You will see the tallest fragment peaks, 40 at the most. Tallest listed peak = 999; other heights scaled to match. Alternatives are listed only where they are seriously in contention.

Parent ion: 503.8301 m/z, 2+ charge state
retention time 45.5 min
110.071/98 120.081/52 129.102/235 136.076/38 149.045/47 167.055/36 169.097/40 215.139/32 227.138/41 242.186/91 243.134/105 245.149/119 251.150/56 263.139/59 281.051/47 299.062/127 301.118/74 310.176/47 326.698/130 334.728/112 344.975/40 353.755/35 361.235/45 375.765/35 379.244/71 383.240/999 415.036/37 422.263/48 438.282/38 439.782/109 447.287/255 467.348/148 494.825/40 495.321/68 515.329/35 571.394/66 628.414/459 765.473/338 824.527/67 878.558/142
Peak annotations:
y7++ 383.240
y6 628.414
y7 765.473
y8 878.558
y8++ 439.782
Imm-H 110.071
b2 242.186
b3 379.244
p-NH3++ 495.321
y5 571.394
internal-LH 251.150
b3-H2O 361.235
p-H2O++ 494.825
b8++ 438.282
Suggested sequence: KLHGGILRI
Match confidence: high, 99%
Competing matches: none found
Molecular formula: C46H83N15O10
Mass error: +0.9 ppm
Protein's organism: Homo sapiens
Measured neutral mass: 1005.646 Da

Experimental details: The sample originates from Homo sapiens. Experimental condition: extract: HLA-I bound peptides (immunoprecipitation). Sample preparation did not include digestion with a protease. Setup: Orbitrap Fusion Lumos, HCD.